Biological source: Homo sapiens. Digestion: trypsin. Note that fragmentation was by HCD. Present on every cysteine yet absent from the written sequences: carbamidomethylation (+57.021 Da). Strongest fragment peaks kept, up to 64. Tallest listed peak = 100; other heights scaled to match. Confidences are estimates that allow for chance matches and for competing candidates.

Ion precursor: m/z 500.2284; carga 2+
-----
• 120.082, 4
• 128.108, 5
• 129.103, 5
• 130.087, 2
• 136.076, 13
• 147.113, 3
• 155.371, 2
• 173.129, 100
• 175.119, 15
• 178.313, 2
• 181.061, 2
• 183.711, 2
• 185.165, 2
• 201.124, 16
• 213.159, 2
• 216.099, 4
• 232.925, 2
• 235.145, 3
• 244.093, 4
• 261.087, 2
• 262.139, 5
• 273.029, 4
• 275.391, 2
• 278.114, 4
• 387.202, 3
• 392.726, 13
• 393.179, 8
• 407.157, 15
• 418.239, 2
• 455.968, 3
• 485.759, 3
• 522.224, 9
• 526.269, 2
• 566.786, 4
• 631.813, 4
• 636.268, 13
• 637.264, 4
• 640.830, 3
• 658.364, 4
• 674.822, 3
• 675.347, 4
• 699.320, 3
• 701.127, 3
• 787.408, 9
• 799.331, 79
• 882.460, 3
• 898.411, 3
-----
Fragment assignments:
- y1, 147.113
- y2, 262.139
- y3, 393.179
- y4, 522.224
- y5, 636.268
- y6, 799.331
- y7, 898.411
- b2, 201.124
- y1-H2O, 129.103
- y1-NH3, 130.087
- a2, 173.129
- NE-CO internal, 216.099
- NE internal, 244.093
- YN internal, 278.114
- YNE internal, 407.157
- imm Y, 136.076
Call: TVYNEMDK [secure]
PTMs: none
Chemical formula: C42H66N10O16S
Error: +4.3 ppm
Share of listed intensity explained: 71%
Neutral mass: 998.442 Da